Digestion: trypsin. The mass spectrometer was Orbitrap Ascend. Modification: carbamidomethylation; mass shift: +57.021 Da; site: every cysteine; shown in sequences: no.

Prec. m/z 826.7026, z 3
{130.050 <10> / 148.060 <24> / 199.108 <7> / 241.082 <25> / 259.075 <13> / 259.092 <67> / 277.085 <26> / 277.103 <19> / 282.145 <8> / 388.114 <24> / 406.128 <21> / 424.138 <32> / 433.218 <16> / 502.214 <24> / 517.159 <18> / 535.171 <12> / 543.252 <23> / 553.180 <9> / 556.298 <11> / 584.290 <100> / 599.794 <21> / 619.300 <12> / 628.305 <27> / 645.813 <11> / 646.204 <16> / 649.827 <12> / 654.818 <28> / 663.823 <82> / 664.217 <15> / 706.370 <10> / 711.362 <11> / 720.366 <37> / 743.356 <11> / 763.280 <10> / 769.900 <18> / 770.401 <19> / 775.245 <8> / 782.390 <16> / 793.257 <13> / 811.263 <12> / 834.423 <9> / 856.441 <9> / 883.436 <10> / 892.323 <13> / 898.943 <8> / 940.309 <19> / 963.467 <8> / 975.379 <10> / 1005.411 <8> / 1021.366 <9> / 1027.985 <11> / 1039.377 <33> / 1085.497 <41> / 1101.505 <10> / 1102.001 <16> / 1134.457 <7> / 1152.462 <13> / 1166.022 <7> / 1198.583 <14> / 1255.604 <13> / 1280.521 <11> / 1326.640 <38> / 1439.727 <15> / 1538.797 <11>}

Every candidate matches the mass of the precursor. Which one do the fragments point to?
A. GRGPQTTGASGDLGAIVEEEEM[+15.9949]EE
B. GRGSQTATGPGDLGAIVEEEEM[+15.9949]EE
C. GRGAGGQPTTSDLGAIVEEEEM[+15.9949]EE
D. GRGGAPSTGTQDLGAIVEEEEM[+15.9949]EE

C, peptide GRGAGGQPTTSDLGAIVEEEEM[+15.9949]EE.

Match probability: 99%
Marked peaks: y1-H2O 130.050, y1 148.060, PT internal 199.108, EM[+15.9949]-H2O internal 259.075, y2-H2O 259.092, EM[+15.9949] internal 277.085, y2 277.103, y3-H2O 406.128, y3 424.138, b10-H2O^2+ 433.218, PTTSD internal 502.214, y4-H2O 535.171, b12^2+ 543.252, y4 553.180, a7 556.298, b7 584.290, b13^2+ 599.794, b14-H2O^2+ 619.300, b14^2+ 628.305, b15-H2O^2+ 654.818, b15^2+ 663.823, y5-H2O 664.217, b16-H2O^2+ 711.362, b16^2+ 720.366, b17^2+ 769.900, b17^2+ 13C 770.401, b9 782.390, y6-H2O 793.257, y6 811.263, b18^2+ 834.423, b10 883.436, b19^2+ 898.943, y7 940.309, b20^2+ 963.467, y8-CH4SO 975.379, y8-H2O 1021.366, b21^2+ 1027.985, y8 1039.377, b12 1085.497, b22^2+ 1101.505, b22^2+ 13C 1102.001, y9-H2O 1134.457, y9 1152.462, b23^2+ 1166.022, b13 1198.583, b14 1255.604, y11 1280.521, b15 1326.640, b16 1439.727, b17 1538.797